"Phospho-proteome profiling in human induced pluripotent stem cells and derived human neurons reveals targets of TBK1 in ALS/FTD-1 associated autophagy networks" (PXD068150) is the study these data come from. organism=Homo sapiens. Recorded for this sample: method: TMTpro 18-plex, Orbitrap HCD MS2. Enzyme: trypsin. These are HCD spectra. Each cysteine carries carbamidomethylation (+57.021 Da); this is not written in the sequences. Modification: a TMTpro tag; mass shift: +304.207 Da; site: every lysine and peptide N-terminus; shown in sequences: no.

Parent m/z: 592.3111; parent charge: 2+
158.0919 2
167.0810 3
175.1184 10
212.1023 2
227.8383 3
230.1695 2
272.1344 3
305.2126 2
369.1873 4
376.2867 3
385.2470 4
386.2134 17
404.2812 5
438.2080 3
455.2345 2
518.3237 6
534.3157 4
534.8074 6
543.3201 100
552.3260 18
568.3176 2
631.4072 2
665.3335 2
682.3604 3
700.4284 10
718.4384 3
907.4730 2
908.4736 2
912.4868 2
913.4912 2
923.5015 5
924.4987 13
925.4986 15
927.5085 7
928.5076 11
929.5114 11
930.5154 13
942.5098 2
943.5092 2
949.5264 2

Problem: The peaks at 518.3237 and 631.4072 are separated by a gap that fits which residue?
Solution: Measured gap 113.0835 versus residue mass 113.0841: a match to leucine or isoleucine (L/I).

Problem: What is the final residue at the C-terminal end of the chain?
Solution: Arginine [R].

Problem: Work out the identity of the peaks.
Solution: 175.1184 y1 | 386.2134 y3 | 404.2812 b1 | 518.3237 b2 | 631.4072 b3 | 158.0919 y1-NH3 | 272.1344 y2-NH3 | 369.1873 y3-NH3 | 455.2345 y4-H3PO4 | 568.3176 y5-H3PO4 | 682.3604 y6-H3PO4 | 700.4284 b4-H3PO4 | 376.2867 a1 | 543.3201 p-H3PO4(2+) | 212.1023 int(PN) | 305.2126 tag ion

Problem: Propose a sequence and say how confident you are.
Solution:
  VNLS[+79.9663]PNR (almost certain)

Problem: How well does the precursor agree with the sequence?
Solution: Theoretical m/z 592.3114; mass error -0.5 ppm.

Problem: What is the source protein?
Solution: Insulin receptor substrate 1 (IRS1, P35568), residues 1075 to 1081.

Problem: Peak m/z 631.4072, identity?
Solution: You are looking at b3 at m/z 631.4072, which corresponds to the first 3 residues (VNL), charge 1+.